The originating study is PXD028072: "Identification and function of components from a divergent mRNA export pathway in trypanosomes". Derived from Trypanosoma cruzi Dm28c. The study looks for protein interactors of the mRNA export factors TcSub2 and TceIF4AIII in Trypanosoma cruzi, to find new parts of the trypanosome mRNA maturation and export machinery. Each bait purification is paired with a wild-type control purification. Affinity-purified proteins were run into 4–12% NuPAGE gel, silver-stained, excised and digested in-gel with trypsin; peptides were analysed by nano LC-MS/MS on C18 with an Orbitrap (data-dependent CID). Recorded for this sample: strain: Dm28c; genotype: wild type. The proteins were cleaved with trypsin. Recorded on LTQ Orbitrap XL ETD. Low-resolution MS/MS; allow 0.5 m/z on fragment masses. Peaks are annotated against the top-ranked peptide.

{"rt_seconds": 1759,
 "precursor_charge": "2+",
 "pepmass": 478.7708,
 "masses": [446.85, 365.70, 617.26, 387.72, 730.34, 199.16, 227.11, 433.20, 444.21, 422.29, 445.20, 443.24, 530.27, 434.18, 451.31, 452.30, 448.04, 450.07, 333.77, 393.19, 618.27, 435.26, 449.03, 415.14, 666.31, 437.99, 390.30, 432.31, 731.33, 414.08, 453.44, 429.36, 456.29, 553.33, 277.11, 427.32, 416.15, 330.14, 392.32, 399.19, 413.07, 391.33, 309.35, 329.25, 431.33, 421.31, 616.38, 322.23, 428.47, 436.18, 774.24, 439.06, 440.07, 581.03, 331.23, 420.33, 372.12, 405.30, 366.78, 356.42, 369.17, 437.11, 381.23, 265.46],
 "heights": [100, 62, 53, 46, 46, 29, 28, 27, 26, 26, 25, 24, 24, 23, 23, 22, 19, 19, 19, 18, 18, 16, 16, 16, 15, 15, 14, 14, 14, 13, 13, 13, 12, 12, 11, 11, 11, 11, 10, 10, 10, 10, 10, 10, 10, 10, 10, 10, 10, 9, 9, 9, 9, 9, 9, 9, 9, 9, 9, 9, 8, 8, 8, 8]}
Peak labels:
a_2	199.16
b_2	227.11
b_3-H2O or y_2	322.23
y_6^2	365.70
y_3	393.19
b_4	427.32
y_4	530.27
y_5	617.26
y_5 M+1	618.27
y_6	730.34
y_6 M+1	731.33
Hits:
1) LLLSHAM[+15.9949]R, probability 99%
Elemental formula: C41H73N13O11S; Precursor error: -0.3 ppm; Explained intensity: 27%; Bonds covered: 4 of 7; Species: Trypanosoma cruzi; Observed mass: 955.527 Da; Order not fixed by the main ion series: A6-R8